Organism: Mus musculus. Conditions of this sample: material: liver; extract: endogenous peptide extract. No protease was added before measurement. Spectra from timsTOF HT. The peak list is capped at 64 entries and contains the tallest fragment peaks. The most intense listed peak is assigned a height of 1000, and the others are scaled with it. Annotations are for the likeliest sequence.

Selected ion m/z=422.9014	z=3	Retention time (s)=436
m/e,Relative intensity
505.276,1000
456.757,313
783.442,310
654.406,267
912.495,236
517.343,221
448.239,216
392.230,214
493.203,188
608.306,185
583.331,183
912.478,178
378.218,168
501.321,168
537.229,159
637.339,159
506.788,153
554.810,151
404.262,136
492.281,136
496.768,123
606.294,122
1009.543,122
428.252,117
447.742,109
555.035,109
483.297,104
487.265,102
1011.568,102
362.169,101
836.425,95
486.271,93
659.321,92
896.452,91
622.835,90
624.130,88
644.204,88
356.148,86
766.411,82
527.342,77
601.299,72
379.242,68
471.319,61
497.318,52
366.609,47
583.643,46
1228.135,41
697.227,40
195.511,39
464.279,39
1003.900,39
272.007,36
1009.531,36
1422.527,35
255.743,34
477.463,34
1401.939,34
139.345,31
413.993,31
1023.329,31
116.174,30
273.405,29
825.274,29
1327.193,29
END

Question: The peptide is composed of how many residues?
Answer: 11 amino acid residues.

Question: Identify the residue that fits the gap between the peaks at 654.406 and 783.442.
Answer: It works out to 129.036, which fits glutamate (E) (residue mass 129.043).

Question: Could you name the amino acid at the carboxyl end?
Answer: Arginine (R).

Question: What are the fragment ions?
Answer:
- internal-PEE, 356.15
- y6^2, 392.23
- y3, 404.26
- y7-18^2, 447.74
- y7-17^2, 448.24
- y7^2, 456.76
- b9-18^2, 487.27
- internal-PEEH, 493.20
- y8-17^2, 496.77
- y8^2, 505.28
- y4, 517.34
- y9^2, 554.81
- y10^2, 583.33
- y5, 654.41
- y6-17, 766.41
- y6, 783.44
- y7, 912.50
- y8, 1009.54

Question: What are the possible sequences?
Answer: TGVPEEHIKTR
Conf.: very strong, 99%
Lower-ranked matches: n/a

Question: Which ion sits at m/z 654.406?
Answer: m/z 654.406 is assigned as y5, that is, the last 5 residues (HIKTR), charge 1+.

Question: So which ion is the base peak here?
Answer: m/z 505.276 represents y8^2, namely the last 8 residues (PEEHIKTR), charge 2+.

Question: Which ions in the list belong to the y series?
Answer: y3, y4, y5, y6, y7, y8, y9 and y10.